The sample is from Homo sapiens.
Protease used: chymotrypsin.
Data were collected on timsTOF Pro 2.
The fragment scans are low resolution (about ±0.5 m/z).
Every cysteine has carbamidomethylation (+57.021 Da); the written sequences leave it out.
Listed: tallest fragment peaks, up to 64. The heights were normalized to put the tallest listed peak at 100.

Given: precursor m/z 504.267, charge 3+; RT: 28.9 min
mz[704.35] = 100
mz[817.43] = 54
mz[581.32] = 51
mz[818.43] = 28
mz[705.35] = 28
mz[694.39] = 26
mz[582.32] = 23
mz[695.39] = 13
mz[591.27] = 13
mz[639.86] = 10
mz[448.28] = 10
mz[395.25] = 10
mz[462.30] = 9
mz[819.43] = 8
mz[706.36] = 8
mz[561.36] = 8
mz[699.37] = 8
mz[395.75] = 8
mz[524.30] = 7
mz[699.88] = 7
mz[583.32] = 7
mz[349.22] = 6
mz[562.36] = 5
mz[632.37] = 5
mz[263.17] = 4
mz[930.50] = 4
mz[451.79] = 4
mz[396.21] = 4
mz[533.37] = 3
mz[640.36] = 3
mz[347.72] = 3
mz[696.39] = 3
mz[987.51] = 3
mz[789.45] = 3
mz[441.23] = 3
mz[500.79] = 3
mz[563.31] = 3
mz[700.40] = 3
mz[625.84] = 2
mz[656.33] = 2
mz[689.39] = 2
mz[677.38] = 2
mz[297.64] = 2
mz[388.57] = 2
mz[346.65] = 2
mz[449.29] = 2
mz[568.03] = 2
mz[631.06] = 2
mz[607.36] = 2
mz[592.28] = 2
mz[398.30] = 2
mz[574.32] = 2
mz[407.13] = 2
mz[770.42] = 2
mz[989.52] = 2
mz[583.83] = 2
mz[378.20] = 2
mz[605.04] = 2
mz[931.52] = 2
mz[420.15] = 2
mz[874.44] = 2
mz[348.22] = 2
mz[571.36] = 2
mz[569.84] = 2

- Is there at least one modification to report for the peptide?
  Nope.

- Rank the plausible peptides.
  LFRDGDILGKYVD
ID confidence: near certain, 99%

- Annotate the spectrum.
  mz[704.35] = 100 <b6>
mz[817.43] = 54 <b7>
mz[581.32] = 51 <y5>
mz[818.43] = 28 <b7 M+1>
mz[705.35] = 28 <b6 M+1>
mz[694.39] = 26 <y6>
mz[582.32] = 23 <y5 M+1>
mz[695.39] = 13 <y6 M+1>
mz[591.27] = 13 <unassigned>
mz[639.86] = 10 <b11^2>
mz[448.28] = 10 <unassigned>
mz[395.25] = 10 <y7-H2O^2>
mz[462.30] = 9 <unassigned>
mz[819.43] = 8 <unassigned>
mz[706.36] = 8 <unassigned>
mz[561.36] = 8 <a5>
mz[699.37] = 8 <y12^2>
mz[395.75] = 8 <unassigned>
mz[524.30] = 7 <y4>
mz[699.88] = 7 <unassigned>
mz[583.32] = 7 <unassigned>
mz[349.22] = 6 <unassigned>
mz[562.36] = 5 <unassigned>
mz[632.37] = 5 <unassigned>
mz[263.17] = 4 <unassigned>
mz[930.50] = 4 <b8>
mz[451.79] = 4 <unassigned>
mz[396.21] = 4 <unassigned>
mz[533.37] = 3 <unassigned>
mz[640.36] = 3 <unassigned>
mz[347.72] = 3 <y6^2>
mz[696.39] = 3 <unassigned>
mz[987.51] = 3 <b9>
mz[789.45] = 3 <unassigned>
mz[441.23] = 3 <unassigned>
mz[500.79] = 3 <unassigned>
mz[563.31] = 3 <unassigned>
mz[700.40] = 3 <unassigned>
mz[625.84] = 2 <y11^2>
mz[656.33] = 2 <unassigned>
mz[689.39] = 2 <b12^2>
mz[677.38] = 2 <y6-NH3>
mz[297.64] = 2 <unassigned>
mz[388.57] = 2 <unassigned>
mz[346.65] = 2 <unassigned>
mz[449.29] = 2 <unassigned>
mz[568.03] = 2 <unassigned>
mz[631.06] = 2 <unassigned>
mz[607.36] = 2 <unassigned>
mz[592.28] = 2 <unassigned>
mz[398.30] = 2 <unassigned>
mz[574.32] = 2 <unassigned>
mz[407.13] = 2 <unassigned>
mz[770.42] = 2 <unassigned>
mz[989.52] = 2 <unassigned>
mz[583.83] = 2 <unassigned>
mz[378.20] = 2 <unassigned>
mz[605.04] = 2 <unassigned>
mz[931.52] = 2 <b8 M+1>
mz[420.15] = 2 <unassigned>
mz[874.44] = 2 <unassigned>
mz[348.22] = 2 <unassigned>
mz[571.36] = 2 <unassigned>
mz[569.84] = 2 <unassigned>

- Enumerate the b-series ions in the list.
  b6, b7, b8, b9, b11 and b12.

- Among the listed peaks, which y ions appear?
  y4, y5, y6, y11 and y12.

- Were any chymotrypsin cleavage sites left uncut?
  missed=4; after L1, F2, L8 and Y11.